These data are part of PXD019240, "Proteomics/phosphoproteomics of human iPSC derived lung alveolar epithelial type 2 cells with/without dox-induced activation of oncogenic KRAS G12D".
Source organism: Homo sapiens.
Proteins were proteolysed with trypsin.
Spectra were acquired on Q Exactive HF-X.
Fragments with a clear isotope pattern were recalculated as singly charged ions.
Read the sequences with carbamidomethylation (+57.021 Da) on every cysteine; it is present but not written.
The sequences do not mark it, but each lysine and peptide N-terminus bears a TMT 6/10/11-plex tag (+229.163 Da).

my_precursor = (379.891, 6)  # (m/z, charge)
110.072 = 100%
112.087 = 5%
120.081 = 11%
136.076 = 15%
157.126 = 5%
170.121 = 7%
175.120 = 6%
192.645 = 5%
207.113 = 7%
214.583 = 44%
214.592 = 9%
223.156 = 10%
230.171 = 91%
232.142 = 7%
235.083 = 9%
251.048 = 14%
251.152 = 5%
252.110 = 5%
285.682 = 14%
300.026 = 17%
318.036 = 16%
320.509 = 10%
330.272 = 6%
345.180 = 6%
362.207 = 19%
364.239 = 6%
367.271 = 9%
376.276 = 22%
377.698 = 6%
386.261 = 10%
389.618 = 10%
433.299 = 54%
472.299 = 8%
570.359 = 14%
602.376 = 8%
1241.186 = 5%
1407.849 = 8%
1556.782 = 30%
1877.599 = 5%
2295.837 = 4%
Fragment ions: 376.276 (y1 +K), 433.299 (y2 +G), 570.359 (y3 +H), 285.682 (y3^2), 1407.849 (y8), 377.698 (b4^2), 362.207 (a1), 110.072 (imm H), 230.171 (whole tag)
Sequence: CINHLHKTELHGK
How sure: 0.90
PTMs: only the fixed ones
Monoisotopic mass: 2273.3035 Da
Share of listed intensity explained: 51%
Cleavages seen: 5 of 12
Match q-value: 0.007
Protein's organism: Homo sapiens
Neutral mass: 2273.302 Da
Stretches of unproven order: C1-H4, H6-L10